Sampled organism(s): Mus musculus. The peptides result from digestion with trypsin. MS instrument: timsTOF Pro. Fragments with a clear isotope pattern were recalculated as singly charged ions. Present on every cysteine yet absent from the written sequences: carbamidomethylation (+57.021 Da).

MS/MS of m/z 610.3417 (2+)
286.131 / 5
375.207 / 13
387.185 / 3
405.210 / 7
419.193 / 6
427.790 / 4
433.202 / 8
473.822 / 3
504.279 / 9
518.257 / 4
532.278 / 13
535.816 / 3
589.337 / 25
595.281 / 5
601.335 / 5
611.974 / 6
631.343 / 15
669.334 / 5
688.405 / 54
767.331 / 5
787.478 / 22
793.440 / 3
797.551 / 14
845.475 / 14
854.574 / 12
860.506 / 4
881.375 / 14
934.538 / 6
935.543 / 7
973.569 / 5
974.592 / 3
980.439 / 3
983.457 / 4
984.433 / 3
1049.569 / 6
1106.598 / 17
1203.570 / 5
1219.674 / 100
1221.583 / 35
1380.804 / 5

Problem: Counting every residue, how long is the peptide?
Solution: Residues: 10.

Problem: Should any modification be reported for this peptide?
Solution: Yes, it has hydroxyisobutyrylation on K7.

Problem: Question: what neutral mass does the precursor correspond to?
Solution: The calculation (m/z − 1.00728) × 2 returns 1218.669 Da.

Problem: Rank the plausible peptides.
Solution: IGDFVVK[hydroxyisobutyryl]KPM
How sure: 0.90

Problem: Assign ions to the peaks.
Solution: 375.207 is y3; 589.337 is y4; 688.405 is y5; 787.478 is y6; 934.538 is y7; 1049.569 is y8; 1106.598 is y9; 433.202 is b4; 532.278 is b5; 631.343 is b6; 845.475 is b7; 973.569 is b8; 535.816 is b9++; 405.210 is a4; 504.279 is a5; 601.335 is precursor-H2O++; 1219.674 is precursor; 419.193 is int GDFV; 935.543 is y7 M+1